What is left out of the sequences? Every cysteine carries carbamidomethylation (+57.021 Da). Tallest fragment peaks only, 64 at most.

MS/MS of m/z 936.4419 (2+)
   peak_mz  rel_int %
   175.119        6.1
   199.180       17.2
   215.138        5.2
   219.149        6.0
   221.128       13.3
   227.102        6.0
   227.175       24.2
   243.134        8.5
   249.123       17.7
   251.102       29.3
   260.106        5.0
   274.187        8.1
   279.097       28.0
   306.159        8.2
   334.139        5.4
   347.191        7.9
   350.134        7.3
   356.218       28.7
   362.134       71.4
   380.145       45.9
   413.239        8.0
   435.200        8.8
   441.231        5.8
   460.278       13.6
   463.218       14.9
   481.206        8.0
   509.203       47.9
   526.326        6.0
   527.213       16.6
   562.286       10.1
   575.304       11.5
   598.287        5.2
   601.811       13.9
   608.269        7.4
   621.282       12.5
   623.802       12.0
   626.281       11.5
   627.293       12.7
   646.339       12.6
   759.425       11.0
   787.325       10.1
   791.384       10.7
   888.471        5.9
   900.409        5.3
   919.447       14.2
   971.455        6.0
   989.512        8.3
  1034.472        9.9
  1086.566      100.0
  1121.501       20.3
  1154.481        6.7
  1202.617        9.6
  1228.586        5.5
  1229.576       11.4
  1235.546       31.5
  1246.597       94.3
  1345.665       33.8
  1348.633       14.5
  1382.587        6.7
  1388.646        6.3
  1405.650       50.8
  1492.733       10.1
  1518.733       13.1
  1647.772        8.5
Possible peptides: {"DYTFVCPTELADLAEK": 0.99}
Mods: only the fixed ones
Chemical formula: C83H126N18O29S
Calculated monoisotopic mass: 1870.8659 Da
Precursor error: +1.8 ppm
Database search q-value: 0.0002
Precursor neutral mass: 1870.869 Da
Residues the ladder does not order: D1-Y2, A14-K16
Fragment assignments: 215.138 (EL-CO internal); 221.128 (TF-CO internal); 243.134 (EL internal); 249.123 (TF internal); 251.102 (a2); 260.106 (VC internal); 279.097 (b2); 347.191 (y3); 362.134 (b3-H2O); 380.145 (b3); 413.239 (LADL internal); 441.231 (PTEL internal); 460.278 (y4); 509.203 (b4-H2O); 527.213 (b4); 575.304 (y5); 598.287 (a5); 608.269 (b5-H2O); 623.802 (y11 2+); 626.281 (b5); 627.293 (PTELAD internal); 646.339 (y6); 759.425 (y7); 888.471 (y8); 989.512 (y9); 1086.566 (y10); 1228.586 (y11-H2O); 1229.576 (y11-NH3); 1246.597 (y11); 1345.665 (y12); 1492.733 (y13)

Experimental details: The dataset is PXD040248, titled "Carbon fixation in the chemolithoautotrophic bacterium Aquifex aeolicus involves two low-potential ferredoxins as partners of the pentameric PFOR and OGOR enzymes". Organism: Aquifex aeolicus. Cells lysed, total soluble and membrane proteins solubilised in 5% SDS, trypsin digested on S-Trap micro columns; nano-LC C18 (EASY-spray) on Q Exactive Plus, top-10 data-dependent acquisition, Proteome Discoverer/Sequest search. Sample conditions: strain: VF5; material: cells; medium: SME mineral medium with thiosulfate under H2/CO2; time: late exponential phase; extract: total protein extract (5% SDS), S-Trap digestion. Enzyme used for proteolysis: trypsin. Fragmentation was done with HCD.